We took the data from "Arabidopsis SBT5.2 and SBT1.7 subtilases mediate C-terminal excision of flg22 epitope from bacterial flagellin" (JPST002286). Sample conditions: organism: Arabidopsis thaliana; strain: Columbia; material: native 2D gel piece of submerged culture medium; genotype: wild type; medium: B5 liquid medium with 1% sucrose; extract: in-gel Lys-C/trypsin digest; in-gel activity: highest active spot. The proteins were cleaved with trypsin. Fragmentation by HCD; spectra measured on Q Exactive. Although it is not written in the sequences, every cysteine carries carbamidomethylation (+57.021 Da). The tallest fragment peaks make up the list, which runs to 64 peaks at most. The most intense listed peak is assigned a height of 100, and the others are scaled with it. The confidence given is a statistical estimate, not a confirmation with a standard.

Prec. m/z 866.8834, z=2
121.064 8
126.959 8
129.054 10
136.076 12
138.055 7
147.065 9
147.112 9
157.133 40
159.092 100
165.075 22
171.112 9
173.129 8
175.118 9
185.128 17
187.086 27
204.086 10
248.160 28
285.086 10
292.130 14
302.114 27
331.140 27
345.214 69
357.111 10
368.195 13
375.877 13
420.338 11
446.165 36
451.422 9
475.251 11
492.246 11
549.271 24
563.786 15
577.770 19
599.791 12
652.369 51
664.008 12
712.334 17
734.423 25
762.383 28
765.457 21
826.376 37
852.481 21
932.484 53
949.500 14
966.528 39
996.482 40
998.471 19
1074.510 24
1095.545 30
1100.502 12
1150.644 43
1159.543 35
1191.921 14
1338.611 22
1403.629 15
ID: SGWDQYGINYGM[+15.9949]PTK
Estimated confidence: firm
Calculated monoisotopic mass: 1731.7563 Da
Precursor error: -2.3 ppm
Matched intensity: 43%
Backbone bonds with an ion: 11 of 14
Order taken from the database: S1-W3, G7-I8
Identified fragments: {"159.092": "immonium W", "345.214": "y3", "932.484": "y9-CH4SO", "996.482": "y9", "826.376": "y7", "446.165": "b4", "1159.543": "y10", "1095.545": "y10-CH4SO", "248.160": "y2", "331.140": "b3", "549.271": "y5", "712.334": "y6", "136.076": "immonium Y", "492.246": "y4", "147.112": "y1"}